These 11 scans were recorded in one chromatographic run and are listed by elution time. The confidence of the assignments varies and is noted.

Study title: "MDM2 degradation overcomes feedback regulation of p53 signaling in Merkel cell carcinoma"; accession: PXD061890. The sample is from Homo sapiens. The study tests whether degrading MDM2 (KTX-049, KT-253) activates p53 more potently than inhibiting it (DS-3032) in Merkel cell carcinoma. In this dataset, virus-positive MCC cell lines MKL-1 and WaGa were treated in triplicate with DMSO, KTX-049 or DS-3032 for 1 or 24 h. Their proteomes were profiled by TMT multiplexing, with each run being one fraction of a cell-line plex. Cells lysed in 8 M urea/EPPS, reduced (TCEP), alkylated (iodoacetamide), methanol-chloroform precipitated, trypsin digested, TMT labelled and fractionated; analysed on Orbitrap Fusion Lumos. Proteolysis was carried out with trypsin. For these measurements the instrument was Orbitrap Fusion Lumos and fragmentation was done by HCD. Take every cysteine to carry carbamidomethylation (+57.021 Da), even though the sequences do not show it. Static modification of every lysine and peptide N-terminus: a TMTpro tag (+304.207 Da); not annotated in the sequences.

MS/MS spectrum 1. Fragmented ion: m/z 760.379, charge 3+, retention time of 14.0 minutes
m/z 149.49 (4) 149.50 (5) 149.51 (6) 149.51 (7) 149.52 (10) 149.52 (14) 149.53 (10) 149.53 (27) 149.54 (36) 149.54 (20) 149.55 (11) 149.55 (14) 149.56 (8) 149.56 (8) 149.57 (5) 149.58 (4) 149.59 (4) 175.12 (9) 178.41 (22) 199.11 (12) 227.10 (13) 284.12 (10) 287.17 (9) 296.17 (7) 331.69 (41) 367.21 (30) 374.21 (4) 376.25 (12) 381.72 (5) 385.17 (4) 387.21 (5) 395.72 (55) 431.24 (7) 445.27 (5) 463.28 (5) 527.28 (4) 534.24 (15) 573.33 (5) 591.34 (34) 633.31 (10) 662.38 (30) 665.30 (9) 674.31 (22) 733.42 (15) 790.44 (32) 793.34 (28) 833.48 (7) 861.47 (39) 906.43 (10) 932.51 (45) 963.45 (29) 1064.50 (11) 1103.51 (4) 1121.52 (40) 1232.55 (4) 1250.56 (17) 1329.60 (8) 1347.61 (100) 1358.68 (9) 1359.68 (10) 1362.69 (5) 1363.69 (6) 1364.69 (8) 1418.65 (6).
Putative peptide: ASQAAGAAPEGTGLCVCAQR
ID confidence: confident
Fragment assignments: y1 at 175.12, PE-28 internal at 199.11, PE internal at 227.10, PEG internal at 284.12, y3 at 374.21, b1 at 376.25, PEGT internal at 385.17, b2-18 at 445.27, b2 at 463.28, y4 at 534.24, b3-18 at 573.33, b3 at 591.34, y5 at 633.31, b4 at 662.38, y12-18^2 at 665.30, y12^2 at 674.31, b5 at 733.42, b6 at 790.44, y6 at 793.34, a7 at 833.48, b7 at 861.47, y7 at 906.43, b8 at 932.51, y8 at 963.45, y9 at 1064.50, y10-18 at 1103.51, y10 at 1121.52, y11-18 at 1232.55, y11 at 1250.56, y12-18 at 1329.60, y12 at 1347.61, y13 at 1418.65

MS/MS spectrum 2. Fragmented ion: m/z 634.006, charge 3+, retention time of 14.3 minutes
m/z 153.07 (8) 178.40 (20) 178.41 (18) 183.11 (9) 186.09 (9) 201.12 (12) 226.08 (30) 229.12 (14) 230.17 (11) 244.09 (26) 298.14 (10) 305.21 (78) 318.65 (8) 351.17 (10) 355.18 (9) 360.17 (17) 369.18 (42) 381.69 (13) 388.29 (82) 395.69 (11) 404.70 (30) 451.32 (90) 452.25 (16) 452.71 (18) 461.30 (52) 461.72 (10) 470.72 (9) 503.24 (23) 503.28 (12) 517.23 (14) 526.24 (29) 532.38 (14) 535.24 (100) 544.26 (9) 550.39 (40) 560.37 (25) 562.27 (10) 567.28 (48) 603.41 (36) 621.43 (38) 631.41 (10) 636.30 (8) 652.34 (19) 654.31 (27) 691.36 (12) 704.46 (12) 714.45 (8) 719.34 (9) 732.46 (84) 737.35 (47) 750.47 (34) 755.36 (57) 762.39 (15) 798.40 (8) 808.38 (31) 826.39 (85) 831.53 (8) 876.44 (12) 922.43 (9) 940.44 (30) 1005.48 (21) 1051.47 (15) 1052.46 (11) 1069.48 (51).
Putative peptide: no reliable match

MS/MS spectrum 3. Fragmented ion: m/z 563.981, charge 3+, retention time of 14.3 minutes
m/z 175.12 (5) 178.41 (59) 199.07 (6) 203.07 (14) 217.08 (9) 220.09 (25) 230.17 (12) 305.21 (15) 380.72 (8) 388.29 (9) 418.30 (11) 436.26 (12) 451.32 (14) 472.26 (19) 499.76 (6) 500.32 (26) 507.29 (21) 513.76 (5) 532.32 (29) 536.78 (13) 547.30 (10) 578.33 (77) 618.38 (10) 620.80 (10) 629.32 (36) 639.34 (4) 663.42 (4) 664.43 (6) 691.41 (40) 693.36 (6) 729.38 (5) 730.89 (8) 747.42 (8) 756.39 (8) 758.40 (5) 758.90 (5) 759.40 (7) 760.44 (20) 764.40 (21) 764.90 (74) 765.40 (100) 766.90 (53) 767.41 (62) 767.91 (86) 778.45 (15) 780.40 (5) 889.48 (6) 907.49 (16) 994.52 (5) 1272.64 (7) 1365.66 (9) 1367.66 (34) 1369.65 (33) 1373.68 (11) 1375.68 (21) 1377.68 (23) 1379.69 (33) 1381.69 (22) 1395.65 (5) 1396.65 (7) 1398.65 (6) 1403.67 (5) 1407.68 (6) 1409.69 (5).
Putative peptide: LAEEQEVNK, carrying a sodium ion in place of a proton (+21.982 Da) at an undetermined site
ID confidence: tentative
Fragment assignments: cleaved tag at 305.21, b1 at 418.30, y1 at 451.32, y5^2 at 472.26, y6^2 at 536.78, b3 at 618.38, y3 at 664.43, b4 at 747.42, y8 at 1272.64

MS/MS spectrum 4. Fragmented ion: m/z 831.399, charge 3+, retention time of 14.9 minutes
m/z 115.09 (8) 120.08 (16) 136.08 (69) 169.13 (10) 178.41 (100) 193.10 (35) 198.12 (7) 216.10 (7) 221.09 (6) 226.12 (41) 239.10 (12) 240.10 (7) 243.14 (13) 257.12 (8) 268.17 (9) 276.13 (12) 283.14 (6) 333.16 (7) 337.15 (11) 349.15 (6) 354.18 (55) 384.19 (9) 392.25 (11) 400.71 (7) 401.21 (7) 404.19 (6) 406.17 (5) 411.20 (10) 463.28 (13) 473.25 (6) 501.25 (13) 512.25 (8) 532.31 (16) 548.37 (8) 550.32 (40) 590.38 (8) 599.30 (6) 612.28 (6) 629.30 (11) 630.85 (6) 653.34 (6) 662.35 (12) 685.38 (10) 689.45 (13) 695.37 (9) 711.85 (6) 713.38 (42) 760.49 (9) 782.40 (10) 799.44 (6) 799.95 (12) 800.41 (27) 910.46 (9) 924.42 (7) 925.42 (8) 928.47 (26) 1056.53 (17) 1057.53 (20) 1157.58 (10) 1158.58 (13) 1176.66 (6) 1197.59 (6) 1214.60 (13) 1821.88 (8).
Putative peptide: NYP[Oxidation]SAGFGDPLGAGAGWSYER
ID confidence: doubtful
Fragment assignments: Imm-F at 120.08, Imm-Y at 136.08, b3 at 695.37, b4 at 782.40, b6 at 910.46, y8 at 925.42, b7 at 1057.53

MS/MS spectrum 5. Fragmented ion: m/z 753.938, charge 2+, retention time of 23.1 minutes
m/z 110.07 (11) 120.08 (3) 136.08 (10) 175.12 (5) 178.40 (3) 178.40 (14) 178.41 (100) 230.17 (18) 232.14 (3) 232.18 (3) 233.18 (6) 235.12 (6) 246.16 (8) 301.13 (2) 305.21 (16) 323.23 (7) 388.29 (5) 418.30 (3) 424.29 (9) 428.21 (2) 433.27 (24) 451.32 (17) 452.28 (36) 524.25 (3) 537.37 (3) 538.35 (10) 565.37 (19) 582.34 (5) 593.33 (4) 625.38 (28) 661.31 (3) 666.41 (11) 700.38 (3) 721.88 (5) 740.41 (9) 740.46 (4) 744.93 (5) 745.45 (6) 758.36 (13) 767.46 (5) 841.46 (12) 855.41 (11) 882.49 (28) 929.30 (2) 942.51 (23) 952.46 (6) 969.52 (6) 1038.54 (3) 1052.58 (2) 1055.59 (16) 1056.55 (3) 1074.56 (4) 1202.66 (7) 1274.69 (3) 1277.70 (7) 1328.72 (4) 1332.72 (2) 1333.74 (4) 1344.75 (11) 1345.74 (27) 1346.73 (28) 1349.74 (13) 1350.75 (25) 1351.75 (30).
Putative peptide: FITTDSSK
ID confidence: confident
Fragment assignments: Imm-F at 120.08, cleaved tag at 305.21, a1 at 424.29, y1 at 451.32, b1 at 452.28, a2 at 537.37, y2 at 538.35, b2 at 565.37, y3 at 625.38, b3 at 666.41, y4 at 740.41, precursor-18^2 at 744.93, b4 at 767.46, y5 at 841.46, b5 at 882.49, y6 at 942.51, b6 at 969.52, b7-18 at 1038.54, y7 at 1055.59, b7 at 1056.55

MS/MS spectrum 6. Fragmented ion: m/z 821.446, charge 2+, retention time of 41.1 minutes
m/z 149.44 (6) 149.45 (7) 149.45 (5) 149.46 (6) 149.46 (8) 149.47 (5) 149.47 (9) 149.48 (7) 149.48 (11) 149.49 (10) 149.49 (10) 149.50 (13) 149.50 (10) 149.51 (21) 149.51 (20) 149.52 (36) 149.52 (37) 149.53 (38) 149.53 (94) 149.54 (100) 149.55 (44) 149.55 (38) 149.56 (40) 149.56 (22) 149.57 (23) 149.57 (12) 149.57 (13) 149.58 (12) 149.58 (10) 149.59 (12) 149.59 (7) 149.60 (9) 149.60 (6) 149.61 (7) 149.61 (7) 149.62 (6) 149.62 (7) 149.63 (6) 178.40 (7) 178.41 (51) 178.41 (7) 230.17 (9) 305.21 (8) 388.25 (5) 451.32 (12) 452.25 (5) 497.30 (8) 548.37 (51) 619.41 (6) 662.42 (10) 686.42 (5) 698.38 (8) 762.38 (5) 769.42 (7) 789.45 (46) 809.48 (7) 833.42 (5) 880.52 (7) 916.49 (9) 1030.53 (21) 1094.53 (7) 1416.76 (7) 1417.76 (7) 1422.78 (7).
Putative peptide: M[Oxidation]YFAFNPK
ID confidence: leaning
Fragment assignments: cleaved tag at 305.21, y1 at 451.32, b1 at 452.25, y2 at 548.37, y3 at 662.42, b3-64 at 698.38, b3 at 762.38, b4-64 at 769.42, precursor-64^2 at 789.45, y4 at 809.48, b4 at 833.42, y5 at 880.52, b5-64 at 916.49, b6-64 at 1030.53, b6 at 1094.53

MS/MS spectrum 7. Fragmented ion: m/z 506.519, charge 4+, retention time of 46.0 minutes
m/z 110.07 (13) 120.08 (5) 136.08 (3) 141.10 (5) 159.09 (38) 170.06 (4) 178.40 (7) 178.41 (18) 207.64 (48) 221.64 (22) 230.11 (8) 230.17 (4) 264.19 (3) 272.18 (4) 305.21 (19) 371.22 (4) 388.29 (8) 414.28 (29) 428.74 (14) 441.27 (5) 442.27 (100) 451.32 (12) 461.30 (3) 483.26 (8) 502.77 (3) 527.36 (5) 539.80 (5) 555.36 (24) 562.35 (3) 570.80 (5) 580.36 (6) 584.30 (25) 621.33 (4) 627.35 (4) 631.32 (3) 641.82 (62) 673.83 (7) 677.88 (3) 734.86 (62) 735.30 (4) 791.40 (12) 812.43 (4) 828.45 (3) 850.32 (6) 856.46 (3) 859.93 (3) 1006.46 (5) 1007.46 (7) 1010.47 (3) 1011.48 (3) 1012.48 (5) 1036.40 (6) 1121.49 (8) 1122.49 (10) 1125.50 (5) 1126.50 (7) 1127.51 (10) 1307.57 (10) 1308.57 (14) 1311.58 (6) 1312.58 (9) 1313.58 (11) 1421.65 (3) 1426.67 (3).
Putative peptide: no reliable match

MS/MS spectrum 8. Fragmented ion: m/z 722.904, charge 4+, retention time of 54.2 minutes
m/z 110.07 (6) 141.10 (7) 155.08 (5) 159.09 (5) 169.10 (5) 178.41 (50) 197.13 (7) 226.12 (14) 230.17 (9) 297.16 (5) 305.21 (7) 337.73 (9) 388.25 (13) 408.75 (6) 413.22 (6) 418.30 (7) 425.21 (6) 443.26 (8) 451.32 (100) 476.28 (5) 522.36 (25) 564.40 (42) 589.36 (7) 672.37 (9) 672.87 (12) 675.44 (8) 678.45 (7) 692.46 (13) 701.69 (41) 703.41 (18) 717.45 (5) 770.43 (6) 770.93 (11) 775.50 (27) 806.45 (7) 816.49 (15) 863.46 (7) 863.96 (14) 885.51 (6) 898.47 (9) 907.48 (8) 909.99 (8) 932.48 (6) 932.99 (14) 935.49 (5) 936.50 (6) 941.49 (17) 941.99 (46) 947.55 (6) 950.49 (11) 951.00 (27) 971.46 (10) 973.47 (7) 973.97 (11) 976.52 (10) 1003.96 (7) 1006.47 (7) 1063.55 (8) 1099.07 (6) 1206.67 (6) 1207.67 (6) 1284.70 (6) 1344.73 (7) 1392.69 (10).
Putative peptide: LGELTM[Oxidation]QLHPVADSSPAGAQIK at M+1
ID confidence: fairly confident
Fragment assignments: Imm-H at 110.07, PAG internal at 226.12, PAGA internal at 297.16, cleaved tag at 305.21, b1 at 418.30, PAGAQ internal at 425.21, y1 at 451.32, y2 at 564.40, b9^2 at 672.37, b9^2 iso1 at 672.87, y3-17 at 675.44, y3 at 692.46, b4 at 717.45, b11^2 at 770.43, b11^2 iso1 at 770.93, b13^2 at 863.46, b13^2 iso1 at 863.96, b14-17^2 at 898.47, b15-18^2 at 941.49, b15-17^2 at 941.99, b15^2 at 950.49, b15^2 iso1 at 951.00, b8 at 1206.67, b8 iso1 at 1207.67

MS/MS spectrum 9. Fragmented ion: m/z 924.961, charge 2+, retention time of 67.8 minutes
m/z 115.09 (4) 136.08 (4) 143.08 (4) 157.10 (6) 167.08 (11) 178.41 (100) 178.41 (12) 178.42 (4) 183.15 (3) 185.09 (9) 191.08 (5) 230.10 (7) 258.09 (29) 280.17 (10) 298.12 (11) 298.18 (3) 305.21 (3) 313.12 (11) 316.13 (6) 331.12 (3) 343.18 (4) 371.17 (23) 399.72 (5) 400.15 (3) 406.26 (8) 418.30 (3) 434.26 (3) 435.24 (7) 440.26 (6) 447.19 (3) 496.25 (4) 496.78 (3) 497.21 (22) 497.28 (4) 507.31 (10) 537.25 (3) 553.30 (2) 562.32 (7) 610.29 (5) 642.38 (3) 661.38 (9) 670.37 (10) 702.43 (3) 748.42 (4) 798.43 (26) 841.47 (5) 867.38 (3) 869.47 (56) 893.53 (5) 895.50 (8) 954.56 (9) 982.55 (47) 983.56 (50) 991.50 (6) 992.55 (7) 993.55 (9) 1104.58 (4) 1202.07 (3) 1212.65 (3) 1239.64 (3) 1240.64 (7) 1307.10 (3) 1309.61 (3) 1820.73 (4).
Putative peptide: TTYQALPCLPSMY
ID confidence: confident
Fragment assignments: Imm-Y at 136.08, LPS-18 internal at 280.17, PSM-18 internal at 298.12, LPS internal at 298.18, cleaved tag at 305.21, y2 at 313.12, PSM internal at 316.13, LPC internal at 371.17, y3 at 400.15, b1 at 406.26, y4 at 497.21, b2 at 507.31, y5 at 610.29, a3 at 642.38, b3 at 670.37, b4 at 798.43, a5 at 841.47, y7 at 867.38, b5 at 869.47, a6 at 954.56, b6 at 982.55, b6 iso1 at 983.56, b8 at 1239.64

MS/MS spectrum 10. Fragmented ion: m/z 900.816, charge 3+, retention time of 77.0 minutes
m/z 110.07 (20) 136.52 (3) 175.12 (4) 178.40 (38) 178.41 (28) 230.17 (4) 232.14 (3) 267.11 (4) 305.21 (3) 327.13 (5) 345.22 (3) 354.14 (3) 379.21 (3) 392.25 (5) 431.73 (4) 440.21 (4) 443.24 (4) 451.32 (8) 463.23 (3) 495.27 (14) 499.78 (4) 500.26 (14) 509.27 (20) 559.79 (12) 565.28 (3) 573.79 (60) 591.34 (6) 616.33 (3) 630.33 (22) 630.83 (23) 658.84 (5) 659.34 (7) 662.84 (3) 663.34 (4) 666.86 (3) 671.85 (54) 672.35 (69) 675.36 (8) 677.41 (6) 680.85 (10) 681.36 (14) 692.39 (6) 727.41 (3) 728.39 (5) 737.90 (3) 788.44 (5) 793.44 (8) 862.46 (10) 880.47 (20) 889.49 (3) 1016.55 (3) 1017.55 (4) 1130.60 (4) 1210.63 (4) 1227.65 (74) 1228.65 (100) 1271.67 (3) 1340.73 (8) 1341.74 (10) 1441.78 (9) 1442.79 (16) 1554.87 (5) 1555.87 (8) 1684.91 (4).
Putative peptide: SAQTTSHELTIPNDLIGCIIGR
ID confidence: confident
Fragment assignments: Imm-H at 110.07, y1 at 175.12, y2 at 232.14, HE internal at 267.11, cleaved tag at 305.21, PND internal at 327.13, y3 at 345.22, SHE internal at 354.14, b1 at 392.25, IPND internal at 440.21, b7-18^2 at 500.26, b7^2 at 509.27, b8^2 at 573.79, b3 at 591.34, b9^2 at 630.33, b9^2 iso1 at 630.83, b10-18^2 at 671.85, b10-18^2 iso1 at 672.35, y6 at 675.36, b10^2 at 680.85, b10^2 iso1 at 681.36, b4 at 692.39, b11-18^2 at 728.39, y7 at 788.44, b5 at 793.44, b6-18 at 862.46, b6 at 880.47, y9 at 1016.55, y9 iso1 at 1017.55, y10 at 1130.60, y11-17 at 1210.63, y11 at 1227.65, y11 iso1 at 1228.65, y12 at 1340.73, y12 iso1 at 1341.74, y13 at 1441.78, y14 at 1554.87, y14 iso1 at 1555.87

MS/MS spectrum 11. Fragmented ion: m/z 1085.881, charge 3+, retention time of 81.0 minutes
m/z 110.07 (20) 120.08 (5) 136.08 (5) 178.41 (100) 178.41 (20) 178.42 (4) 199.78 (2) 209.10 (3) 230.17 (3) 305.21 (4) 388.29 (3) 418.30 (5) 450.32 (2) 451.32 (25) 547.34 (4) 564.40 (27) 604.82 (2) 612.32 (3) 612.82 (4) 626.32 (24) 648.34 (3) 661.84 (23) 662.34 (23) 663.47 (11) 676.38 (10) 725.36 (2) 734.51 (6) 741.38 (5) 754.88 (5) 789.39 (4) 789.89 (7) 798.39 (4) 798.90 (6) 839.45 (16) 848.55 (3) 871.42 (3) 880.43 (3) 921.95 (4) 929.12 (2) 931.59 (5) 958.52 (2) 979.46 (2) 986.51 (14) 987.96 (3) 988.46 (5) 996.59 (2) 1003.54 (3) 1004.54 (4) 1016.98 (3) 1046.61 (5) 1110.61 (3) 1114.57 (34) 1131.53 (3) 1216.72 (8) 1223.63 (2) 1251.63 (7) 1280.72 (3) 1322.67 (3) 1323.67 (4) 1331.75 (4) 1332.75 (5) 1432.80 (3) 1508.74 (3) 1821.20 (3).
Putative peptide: LEEYFQHAWSYTN[Deamidated]GIDM[Oxidation]NAVLK at M+1
ID confidence: fairly confident
Fragment assignments: Imm-H at 110.07, Imm-F at 120.08, Imm-Y at 136.08, HA internal at 209.10, cleaved tag at 305.21, b1 at 418.30, y1 at 451.32, b2 at 547.34, y2 at 564.40, b7^2 at 626.32, b8^2 at 661.84, b8^2 iso1 at 662.34, y3 at 663.47, b3 at 676.38, y4 at 734.51, b9^2 at 754.88, b10-18^2 at 789.39, b10-18^2 iso1 at 789.89, b10^2 at 798.39, b10^2 iso1 at 798.90, b4 at 839.45, y5 at 848.55, b11-17^2 at 871.42, y6-64 at 931.59, a5 at 958.52, b13-17^2 at 979.46, b5 at 986.51, b13^2 at 987.96, b13^2 iso1 at 988.46, y7-64 at 1046.61, y7 at 1110.61, b6 at 1114.57, y9-64 at 1216.72, a7 at 1223.63, b7 at 1251.63, y9 at 1280.72, b8 at 1322.67, b8 iso1 at 1323.67, y10-64 at 1331.75, y10-64 iso1 at 1332.75, y11-64 at 1432.80, b9 at 1508.74